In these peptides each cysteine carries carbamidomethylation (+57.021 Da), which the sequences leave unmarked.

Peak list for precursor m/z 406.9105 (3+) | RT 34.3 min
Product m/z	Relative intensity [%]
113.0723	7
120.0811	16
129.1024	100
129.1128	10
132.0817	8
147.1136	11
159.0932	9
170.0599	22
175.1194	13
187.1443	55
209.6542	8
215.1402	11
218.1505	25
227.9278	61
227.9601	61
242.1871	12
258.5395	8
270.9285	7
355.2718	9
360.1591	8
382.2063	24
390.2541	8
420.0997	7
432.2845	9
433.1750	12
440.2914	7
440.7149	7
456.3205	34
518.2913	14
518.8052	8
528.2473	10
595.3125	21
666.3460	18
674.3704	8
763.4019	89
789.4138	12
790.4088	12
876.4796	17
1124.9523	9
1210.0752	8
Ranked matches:
1. TLKIPAM(+31.99)TIAK 90%
PTMs: dioxidation on M7; Monoisotopic mass: 1217.7053 Da; Bond coverage: 8 of 10; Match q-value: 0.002; Observed mass: 1217.710 Da
Fragment annotation:
129.1024 y1-H2O
147.1136 y1
187.1443 a2
215.1402 b2
218.1505 y2
355.2718 int LKI
382.2063 y7++
432.2845 y4
433.1750 int PAM(+31.99)T
456.3205 b4
595.3125 y5
666.3460 y6
763.4019 y7
876.4796 y8

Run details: The study's record names Mus musculus and Heterocephalus glaber. Experimental condition: extract: in-gel tryptic digest. Enzyme: trypsin. Fragment spectra were generated by HCD and measured on Orbitrap Exploris 480.